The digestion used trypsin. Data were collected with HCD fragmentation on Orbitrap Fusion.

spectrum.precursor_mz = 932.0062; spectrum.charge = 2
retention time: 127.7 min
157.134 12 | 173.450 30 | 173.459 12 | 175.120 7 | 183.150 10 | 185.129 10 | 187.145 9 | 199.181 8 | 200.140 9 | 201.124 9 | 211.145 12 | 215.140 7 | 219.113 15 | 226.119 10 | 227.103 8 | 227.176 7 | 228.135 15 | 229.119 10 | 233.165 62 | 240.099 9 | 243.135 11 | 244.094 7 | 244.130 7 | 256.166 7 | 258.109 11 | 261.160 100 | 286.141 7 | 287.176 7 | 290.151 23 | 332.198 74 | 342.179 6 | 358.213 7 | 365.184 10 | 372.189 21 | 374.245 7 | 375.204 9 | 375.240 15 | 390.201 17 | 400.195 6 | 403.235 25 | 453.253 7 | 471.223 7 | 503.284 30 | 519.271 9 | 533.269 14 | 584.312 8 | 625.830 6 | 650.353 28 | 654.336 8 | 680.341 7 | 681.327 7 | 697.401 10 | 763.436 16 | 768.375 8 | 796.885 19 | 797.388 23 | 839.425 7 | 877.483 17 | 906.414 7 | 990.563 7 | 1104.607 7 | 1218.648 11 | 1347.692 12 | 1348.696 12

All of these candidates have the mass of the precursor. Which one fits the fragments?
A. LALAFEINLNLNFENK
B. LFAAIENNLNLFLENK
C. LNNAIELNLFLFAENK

B
Count the b and y ions that match: 5 for A, 12 for B and 4 for C.

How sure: 99%
Assignments:
157.134 internal AI-CO
185.129 internal AI
200.140 internal NL-CO
215.140 internal IE-CO
219.113 internal FA
228.135 internal NL
233.165 a2
243.135 internal IE
244.094 internal EN
244.130 y2-NH3
256.166 internal AAI
261.160 b2
290.151 internal FAA
332.198 b3
342.179 internal NNL
372.189 y3-H2O
374.245 internal LFL
375.204 internal NLF
375.240 a4
390.201 y3
403.235 b4
471.223 internal IENN
503.284 y4
650.353 y5
763.436 y6
877.483 y7
990.563 y8
1104.607 y9
1218.648 y10
1347.692 y11
1348.696 y11 isotope